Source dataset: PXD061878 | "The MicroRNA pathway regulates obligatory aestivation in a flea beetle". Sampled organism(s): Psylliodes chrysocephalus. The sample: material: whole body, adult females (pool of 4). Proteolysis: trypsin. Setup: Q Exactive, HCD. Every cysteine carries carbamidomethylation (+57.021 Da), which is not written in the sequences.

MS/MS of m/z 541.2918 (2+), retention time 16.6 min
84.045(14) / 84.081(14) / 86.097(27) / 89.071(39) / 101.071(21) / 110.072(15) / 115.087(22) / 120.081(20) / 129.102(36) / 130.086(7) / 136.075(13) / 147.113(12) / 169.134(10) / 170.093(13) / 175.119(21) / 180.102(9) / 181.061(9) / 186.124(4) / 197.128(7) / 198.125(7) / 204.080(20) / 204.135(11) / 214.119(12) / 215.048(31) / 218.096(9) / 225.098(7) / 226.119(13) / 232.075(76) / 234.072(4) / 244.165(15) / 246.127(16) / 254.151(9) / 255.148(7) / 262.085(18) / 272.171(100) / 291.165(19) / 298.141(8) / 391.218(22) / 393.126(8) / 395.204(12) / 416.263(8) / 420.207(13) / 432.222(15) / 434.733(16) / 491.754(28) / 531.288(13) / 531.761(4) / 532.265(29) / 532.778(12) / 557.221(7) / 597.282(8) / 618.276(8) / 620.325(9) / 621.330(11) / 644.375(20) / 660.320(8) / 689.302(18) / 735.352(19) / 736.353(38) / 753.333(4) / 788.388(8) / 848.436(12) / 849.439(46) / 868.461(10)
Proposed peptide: VNSHLDQIR
Reliability: 99%
Formula: C45H76N16O15 | Calculated mass: 1080.5676 Da | Error: +1.3 ppm | Matched intensity: 22% | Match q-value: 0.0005 | Observed mass: 1080.569 Da | Order not shown by the fragments: Q7-I8
Peak labels: 84.045 [immonium Q-NH3] | 86.097 [immonium L/I] | 101.071 [immonium Q] | 110.072 [immonium H] | 175.119 [y1] | 186.124 [a2] | 214.119 [b2] | 391.218 [y6(2+)] | 416.263 [y3] | 434.733 [y7(2+)] | 491.754 [y8(2+)] | 531.288 [y4] | 532.778 [precursor-NH3(2+)] | 644.375 [y5] | 868.461 [y7]